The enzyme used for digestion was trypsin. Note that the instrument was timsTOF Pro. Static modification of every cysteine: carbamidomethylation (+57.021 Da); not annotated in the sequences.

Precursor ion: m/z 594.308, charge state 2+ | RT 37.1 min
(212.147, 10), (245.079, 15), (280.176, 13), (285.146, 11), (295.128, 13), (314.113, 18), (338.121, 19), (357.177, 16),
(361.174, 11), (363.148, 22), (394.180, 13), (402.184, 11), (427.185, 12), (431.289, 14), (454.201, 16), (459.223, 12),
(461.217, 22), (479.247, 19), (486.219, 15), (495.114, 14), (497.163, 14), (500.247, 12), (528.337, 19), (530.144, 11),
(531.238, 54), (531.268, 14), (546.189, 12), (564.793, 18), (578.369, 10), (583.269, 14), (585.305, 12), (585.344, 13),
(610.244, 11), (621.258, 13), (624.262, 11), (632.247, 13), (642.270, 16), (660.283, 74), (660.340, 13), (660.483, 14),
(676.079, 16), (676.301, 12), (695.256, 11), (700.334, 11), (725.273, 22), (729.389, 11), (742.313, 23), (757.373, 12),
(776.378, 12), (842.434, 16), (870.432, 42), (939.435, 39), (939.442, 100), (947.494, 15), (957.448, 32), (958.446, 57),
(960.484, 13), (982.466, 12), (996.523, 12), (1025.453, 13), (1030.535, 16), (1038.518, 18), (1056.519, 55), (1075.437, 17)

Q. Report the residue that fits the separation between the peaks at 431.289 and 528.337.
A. The difference is 97.048, which corresponds to proline (P), residue mass 97.053.

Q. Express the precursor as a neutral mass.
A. First m/z − 1.00728, then × 2: 1186.601 Da.

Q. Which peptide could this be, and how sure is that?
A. KASDEEPLSVL (prob. 0.99)

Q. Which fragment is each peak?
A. y4 431.289 | y5 528.337 | b5 531.238 | precursor-H2O^2 585.305 | b6-H2O 642.270 | b6 660.283 | b8 870.432 | b9-H2O 939.442 | b9 957.448 | b10-H2O 1038.518 | b10 1056.519

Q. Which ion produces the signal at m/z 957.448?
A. mz=957.448; ion=b9; description=the first 9 residues (KASDEEPLS), charge 1+

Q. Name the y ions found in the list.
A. y4 and y5.

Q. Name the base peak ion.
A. That's b9-H2O at m/z 939.442, in other words the first 9 residues (KASDEEPLS), charge 1+ after loss of water.

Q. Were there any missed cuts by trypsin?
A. The sequence shows 1: after K1.